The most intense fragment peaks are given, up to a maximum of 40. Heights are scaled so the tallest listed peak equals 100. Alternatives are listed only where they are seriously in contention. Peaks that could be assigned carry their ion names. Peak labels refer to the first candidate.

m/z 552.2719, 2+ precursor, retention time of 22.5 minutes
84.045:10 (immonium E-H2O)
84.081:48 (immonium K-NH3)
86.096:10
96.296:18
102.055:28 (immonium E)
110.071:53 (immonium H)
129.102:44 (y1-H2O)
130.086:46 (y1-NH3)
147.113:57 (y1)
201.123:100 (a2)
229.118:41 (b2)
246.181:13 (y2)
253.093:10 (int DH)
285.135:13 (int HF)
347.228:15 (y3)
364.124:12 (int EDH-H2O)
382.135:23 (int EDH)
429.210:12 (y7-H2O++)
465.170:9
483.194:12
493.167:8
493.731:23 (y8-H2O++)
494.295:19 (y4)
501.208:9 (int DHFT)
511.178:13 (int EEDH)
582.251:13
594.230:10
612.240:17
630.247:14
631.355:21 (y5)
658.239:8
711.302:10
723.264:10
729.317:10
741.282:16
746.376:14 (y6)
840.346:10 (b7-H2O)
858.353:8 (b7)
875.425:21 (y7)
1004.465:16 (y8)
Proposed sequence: VEEDHFTVK (99%)
Modified residues: none | Mass error: -0.2 ppm | Intensity explained: 80% | Backbone bonds with an ion: 8 of 8 | Order not fixed by the main ion series: none

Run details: Material from Escherichia coli was analysed. Protease: trypsin. Spectra were recorded on Q Exactive using HCD fragmentation.